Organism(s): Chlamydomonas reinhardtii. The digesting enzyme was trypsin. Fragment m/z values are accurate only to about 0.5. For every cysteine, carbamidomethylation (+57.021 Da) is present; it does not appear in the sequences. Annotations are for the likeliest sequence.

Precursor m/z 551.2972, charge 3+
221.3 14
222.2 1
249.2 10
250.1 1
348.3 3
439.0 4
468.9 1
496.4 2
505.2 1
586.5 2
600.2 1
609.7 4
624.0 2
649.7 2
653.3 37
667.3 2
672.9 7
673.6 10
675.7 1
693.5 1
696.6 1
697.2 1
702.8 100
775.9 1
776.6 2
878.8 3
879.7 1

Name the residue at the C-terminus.
Lysine (K).

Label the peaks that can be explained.
439.0: y7²⁺
609.7: y10²⁺ +LLD
653.3: y11²⁺ +S
249.2: b2 +TF
348.3: b3 +V
221.3: a2
702.8: y12²⁺ or b12²⁺

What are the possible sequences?
1. TFVSLLDMPRPFTK (99%)

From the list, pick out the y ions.
y7, y10 and y11.

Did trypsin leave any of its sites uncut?
Zero missed sites.

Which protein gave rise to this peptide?
Selenoprotein H (CHLRE_02g120301v5, A0A2K3E3M3), residues 59 to 72.